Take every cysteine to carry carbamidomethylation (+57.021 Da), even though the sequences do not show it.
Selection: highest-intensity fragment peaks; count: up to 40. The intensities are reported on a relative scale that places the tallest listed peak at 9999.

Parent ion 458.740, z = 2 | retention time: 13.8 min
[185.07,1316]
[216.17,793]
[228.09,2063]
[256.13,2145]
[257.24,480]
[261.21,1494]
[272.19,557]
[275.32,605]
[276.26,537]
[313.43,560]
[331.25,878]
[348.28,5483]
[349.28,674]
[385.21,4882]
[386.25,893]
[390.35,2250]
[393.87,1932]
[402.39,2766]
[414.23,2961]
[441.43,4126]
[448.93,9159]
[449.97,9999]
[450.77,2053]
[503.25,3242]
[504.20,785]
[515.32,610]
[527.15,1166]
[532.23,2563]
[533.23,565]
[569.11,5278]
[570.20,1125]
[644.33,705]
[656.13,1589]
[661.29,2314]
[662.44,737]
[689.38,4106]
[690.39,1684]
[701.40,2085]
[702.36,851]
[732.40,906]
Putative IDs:
#1 [Acetyl]-AAAEALSNK: 0.99
Formula: C38H65N11O15
Theoretical neutral mass: 915.4662 Da
Share of listed intensity explained: 54%
Species: Xenopus laevis
Measured neutral mass: 915.465 Da
Order taken from the database: A5-L6, N8-K9
Annotation:
261.21: y2
348.28: y3
532.23: y5
661.29: y6
732.40: y7
402.39: y8 2+
185.07: b2
256.13: b3
385.21: b4
569.11: b6
656.13: b7
515.32: y5-NH3
644.33: y6-NH3
228.09: a3
331.25: y6 2+ or y3-NH3
449.97: parent-H2O 2+
386.25: b4 isotope
533.23: y5 isotope
570.20: b6 isotope
662.44: y6 isotope

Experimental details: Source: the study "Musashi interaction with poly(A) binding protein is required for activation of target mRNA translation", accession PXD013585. Species of origin: Xenopus laevis. Sample details: material: oocytes; extract: glutathione pull-down, in-gel tryptic digest. Digest: trypsin. Mass spectrometer used: LTQ Orbitrap Velos. Fragment masses are of low resolution, good to about 0.5 m/z.